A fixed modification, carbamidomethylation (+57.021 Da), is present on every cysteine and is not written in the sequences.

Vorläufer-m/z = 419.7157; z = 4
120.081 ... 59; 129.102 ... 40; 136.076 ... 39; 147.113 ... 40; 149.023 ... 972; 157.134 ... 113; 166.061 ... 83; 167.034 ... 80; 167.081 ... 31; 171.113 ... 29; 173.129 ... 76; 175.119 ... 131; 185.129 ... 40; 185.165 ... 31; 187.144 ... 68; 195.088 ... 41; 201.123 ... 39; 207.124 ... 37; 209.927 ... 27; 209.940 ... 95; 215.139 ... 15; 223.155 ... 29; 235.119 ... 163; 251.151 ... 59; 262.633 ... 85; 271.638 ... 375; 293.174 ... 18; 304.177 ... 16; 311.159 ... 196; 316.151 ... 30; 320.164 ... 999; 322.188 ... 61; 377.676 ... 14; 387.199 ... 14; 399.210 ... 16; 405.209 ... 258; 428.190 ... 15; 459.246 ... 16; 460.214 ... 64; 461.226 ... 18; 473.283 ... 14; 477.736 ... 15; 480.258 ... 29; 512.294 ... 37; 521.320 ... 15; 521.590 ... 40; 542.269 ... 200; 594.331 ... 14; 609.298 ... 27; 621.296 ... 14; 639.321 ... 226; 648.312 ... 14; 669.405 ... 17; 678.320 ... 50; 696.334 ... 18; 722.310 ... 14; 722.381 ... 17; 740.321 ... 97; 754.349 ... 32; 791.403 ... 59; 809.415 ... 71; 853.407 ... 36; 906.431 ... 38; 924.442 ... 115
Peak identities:
ion	m/z
a2+	157.134
internal SL-CO	173.129
y1+	175.119
b2+	185.129
internal HG	195.088
internal SL	201.123
internal PH-CO	207.124
internal LH-CO	223.155
internal PH	235.119
internal LH	251.151
y4-H2O++	262.633
y4++	271.638
y5-H2O++	311.159
internal SLD	316.151
y5++	320.164
internal ALH	322.188
y6++	377.676
y3-H2O+	387.199
y3+	405.209
y12+++	460.214
y8++	477.736
y14+++	521.590
y4+	542.269
y11++	621.296
y5+	639.321
b7+	722.381
y6+	754.349
b8-H2O+	791.403
b8+	809.415
Peptide: IALHGTESLDPHTER, 0.99
Monoisotopic mass: 1674.8325 Da
Bond coverage: 11 of 14
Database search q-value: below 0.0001
From protein: Type VI secretion protein (CNECB9_2620006, A0A1K0IFK6)
Taxon: Cupriavidus necator
Measured neutral mass: 1674.834 Da
Residues whose order the peaks leave open: G5-E7, T13-E14

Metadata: In terms of species, the sample is from Cupriavidus necator H16. Bead-beating lysis in urea/TEAB, DTT reduction, chloroacetamide alkylation, Lys-C and trypsin digestion, SPE cleanup; nanoLC C18 (50 cm) 90 min gradient on Q Exactive HF, data-dependent top-8 acquisition, label-free. Protein digestion was performed with trypsin. The instrument was Q Exactive HF, and the fragmentation method was HCD.